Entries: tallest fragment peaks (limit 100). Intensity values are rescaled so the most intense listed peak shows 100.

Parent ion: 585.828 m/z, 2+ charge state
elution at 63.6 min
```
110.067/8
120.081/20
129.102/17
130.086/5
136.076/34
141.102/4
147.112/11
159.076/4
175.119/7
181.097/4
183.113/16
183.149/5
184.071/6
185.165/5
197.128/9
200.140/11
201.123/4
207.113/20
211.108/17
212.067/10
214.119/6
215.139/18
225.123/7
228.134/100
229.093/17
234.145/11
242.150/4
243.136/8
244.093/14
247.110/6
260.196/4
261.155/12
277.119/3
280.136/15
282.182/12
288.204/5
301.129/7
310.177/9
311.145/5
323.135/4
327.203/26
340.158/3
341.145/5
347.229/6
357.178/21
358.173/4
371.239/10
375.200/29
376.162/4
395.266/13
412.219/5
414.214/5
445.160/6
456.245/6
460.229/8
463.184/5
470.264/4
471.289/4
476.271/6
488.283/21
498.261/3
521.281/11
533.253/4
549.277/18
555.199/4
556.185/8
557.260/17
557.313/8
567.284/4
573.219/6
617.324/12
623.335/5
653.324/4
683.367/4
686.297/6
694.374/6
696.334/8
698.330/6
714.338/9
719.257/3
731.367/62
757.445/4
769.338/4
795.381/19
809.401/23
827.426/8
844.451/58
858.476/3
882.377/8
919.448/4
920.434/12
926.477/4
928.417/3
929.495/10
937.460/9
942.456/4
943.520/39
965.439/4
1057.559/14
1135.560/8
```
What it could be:
#1 LNVINELNNK (0.99)
Formula: C50H87N15O17 | Calculated monoisotopic mass: 1169.6404 Da | Share of listed intensity explained: 48% | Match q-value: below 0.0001 | Residues the ladder does not order: none
Peak annotations: 129.102 y1-18, 130.086 y1-17, 147.112 y1, 200.140 a2, 211.108 b2-17, 214.119 internal NV, 228.134 b2, 229.093 internal NN, 244.093 internal NE, 261.155 y2, 310.177 b3-17, 327.203 b3, 357.178 internal INE, 358.173 y3-17, 375.200 y3, 414.214 y7-17^2, 456.245 internal VINE, 470.264 internal INEL, 488.283 y4, 617.324 y5, 683.367 b6, 714.338 y6-17, 731.367 y6, 827.426 y7-17, 844.451 y7, 943.520 y8, 1057.559 y9

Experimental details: The enzyme used for digestion was trypsin. The mass spectrometer was Orbitrap Fusion Lumos.